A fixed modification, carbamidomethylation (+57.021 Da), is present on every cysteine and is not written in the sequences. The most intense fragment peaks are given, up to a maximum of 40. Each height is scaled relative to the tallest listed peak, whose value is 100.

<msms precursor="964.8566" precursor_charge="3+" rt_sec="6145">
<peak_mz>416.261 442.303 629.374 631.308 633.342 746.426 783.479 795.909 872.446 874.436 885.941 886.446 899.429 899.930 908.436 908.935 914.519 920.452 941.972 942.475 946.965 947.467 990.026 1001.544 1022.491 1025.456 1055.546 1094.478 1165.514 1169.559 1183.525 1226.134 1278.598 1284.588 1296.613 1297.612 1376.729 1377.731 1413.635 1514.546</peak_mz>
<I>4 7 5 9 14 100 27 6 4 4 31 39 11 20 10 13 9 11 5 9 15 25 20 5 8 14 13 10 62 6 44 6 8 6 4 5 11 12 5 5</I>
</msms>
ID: LLIALVNADDPWVTSEQLMPMLPVVK [60%]; alternatively none of these [40%]
Observed mass: 2891.548 Da
Matched peaks:
ion	m/z
y4	442.303
y7	783.479
y8	914.519

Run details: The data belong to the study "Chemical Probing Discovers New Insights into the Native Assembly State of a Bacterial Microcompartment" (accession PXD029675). Sample species: Salmonella enterica subsp. enterica serovar Typhimurium str. LT2. Experimental condition: strain: LT2; treatment: DSSO cross-linker. The proteins were cleaved with trypsin. Precursors were fragmented using CID; instrument: Orbitrap Fusion Lumos.